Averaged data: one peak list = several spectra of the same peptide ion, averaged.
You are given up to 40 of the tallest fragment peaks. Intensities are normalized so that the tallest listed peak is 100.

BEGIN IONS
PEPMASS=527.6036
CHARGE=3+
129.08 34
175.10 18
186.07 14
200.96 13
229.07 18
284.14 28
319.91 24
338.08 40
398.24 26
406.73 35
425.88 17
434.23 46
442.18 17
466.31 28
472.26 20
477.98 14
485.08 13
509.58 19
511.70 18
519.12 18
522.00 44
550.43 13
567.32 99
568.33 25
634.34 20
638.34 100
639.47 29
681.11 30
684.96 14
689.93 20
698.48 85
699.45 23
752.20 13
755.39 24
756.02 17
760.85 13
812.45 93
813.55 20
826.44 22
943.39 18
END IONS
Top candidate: ANQRLDNMATKYR [secure]
Modified residues: none | Monoisotopic mass: 1579.7889 Da | Protein match: Major outer membrane lipoprotein Lpp (lpp, P69776) | Organism: Escherichia coli | Residues the ladder does not order: R4-D6
Identified fragments:
mz,ion
175.10,y1+
186.07,b2+
284.14,y4++
319.91,y5++
338.08,y2+
406.73,b7++
442.18,y7++
466.31,y3+
472.26,b8++
567.32,y4+
568.33,y4+ 13C
634.34,y10++
638.34,y5+
639.47,y5+ 13C
698.48,y11++
755.39,y12++
812.45,b7+
813.55,b7+ 13C
943.39,b8+

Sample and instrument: The material is from Escherichia coli. The technique used to fragment the peptides was HCD. Fragment masses are of low resolution, good to about 0.5 m/z.